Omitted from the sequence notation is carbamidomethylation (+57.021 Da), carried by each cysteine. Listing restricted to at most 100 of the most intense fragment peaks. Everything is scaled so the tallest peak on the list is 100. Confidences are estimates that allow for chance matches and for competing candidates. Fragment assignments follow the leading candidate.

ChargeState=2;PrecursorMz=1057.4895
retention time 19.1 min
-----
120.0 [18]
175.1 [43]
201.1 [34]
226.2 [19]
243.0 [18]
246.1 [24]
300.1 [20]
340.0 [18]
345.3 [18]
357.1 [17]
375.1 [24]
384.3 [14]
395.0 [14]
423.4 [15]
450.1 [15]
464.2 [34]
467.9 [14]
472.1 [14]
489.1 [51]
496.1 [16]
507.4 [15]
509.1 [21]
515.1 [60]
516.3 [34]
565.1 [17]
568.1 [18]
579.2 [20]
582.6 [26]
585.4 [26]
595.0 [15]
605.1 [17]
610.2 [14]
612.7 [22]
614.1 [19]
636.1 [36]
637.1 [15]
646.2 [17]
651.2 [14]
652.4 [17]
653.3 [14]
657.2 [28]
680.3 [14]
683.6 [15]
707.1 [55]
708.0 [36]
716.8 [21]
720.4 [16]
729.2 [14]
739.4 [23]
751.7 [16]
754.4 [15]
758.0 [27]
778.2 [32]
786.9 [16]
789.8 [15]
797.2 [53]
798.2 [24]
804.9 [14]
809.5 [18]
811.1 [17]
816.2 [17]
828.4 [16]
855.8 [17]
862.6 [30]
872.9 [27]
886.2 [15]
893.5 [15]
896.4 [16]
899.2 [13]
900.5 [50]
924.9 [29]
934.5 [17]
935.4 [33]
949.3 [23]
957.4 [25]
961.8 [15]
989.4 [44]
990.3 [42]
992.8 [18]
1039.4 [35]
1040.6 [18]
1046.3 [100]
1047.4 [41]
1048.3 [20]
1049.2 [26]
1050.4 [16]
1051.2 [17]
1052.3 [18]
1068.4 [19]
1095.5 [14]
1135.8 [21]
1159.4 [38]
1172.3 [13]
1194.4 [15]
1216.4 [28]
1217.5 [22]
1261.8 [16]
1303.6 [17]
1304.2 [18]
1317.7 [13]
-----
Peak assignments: 120.0 immonium F, 175.1 y1, 201.1 b2, 246.1 y2, 357.1 y3-H2O, 375.1 y3, 472.1 y4-NH3, 489.1 y4, 515.1 a7, 636.1 y5, 637.1 y5 M+1, 652.4 y13++, 657.2 b9, 707.1 y6, 729.2 y15++, 758.0 y16++, 778.2 y7, 811.1 b11, 900.5 y21++, 957.4 y22++, 989.4 y9, 1046.3 y10, 1047.4 y10 M+1, 1051.2 b14-NH3, 1068.4 b14, 1159.4 y11, 1216.4 y12, 1217.5 y12 M+1, 1303.6 y13
Peptide call: AENGGGGGGPGSGLGPNAAFNEAR
Certainty: 99%
Calculated monoisotopic mass: 2112.9573 Da
Error: +3.4 ppm
Organism: Drosophila melanogaster
Measured neutral mass: 2112.964 Da

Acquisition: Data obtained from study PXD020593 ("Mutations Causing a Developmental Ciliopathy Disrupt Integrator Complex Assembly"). Species in the dataset: Drosophila melanogaster and Homo sapiens. The sample was digested using trypsin. Run on Orbitrap Fusion. MS2 resolution: low (0.5 m/z tolerance).